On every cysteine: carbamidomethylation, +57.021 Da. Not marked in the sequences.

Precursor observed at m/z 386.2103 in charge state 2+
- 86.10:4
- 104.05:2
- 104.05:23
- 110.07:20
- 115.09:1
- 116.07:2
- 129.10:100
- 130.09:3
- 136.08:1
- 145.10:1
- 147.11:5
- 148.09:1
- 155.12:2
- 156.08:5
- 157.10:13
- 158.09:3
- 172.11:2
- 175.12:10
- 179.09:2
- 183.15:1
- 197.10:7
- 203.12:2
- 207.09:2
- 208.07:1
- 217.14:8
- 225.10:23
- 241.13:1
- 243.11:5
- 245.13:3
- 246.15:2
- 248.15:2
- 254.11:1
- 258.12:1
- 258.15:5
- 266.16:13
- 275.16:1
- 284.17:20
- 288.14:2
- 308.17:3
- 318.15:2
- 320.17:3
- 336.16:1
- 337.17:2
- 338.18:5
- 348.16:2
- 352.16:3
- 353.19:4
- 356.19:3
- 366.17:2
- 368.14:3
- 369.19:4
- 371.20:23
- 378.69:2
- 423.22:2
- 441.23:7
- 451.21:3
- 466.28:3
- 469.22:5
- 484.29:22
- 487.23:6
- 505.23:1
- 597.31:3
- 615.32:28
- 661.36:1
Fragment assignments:
* 86.10 = L/I immonium
* 104.05 = M immonium
* 110.07 = H immonium
* 129.10 = a(2)
* 130.09 = y(1)-NH3
* 147.11 = y(1)
* 157.10 = b(2)
* 197.10 = internal-SH-CO
* 207.09 = internal-SH-H2O
* 217.14 = internal-ML-CO
* 225.10 = internal-SH
* 245.13 = internal-ML
* 266.16 = y(2)-H2O
* 284.17 = y(2)
* 288.14 = b(3)
* 308.17 = y(5)++
* 320.17 = internal-LSH-H2O
* 338.18 = internal-LSH
* 353.19 = y(3)-H2O
* 371.20 = y(3)
* 466.28 = y(4)-H2O
* 469.22 = internal-MLSH
* 484.29 = y(4)
* 597.31 = y(5)-H2O
* 615.32 = y(5)
Best match: GVMLSHK
Assignment confidence: 99%
Chemical formula: C33H58N10O9S | Calculated mass: 770.4109 Da | Mass error: -6.3 ppm | Backbone bonds with an ion: 5 of 6 | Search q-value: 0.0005 | Protein's organism: Flavobacterium johnsoniae | Stretches of unproven order: G1-V2

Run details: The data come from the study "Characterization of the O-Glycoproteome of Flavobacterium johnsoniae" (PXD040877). The sample under study is from Flavobacterium johnsoniae UW101. Cells fractionated into membrane, soluble and culture fluid; SDS-PAGE, 12 gel bands excised, in-gel trypsin digestion; label-free LC-MS/MS on Orbitrap Fusion Lumos. Proteins were proteolysed with trypsin. What were the spectra measured on? Orbitrap Fusion Lumos.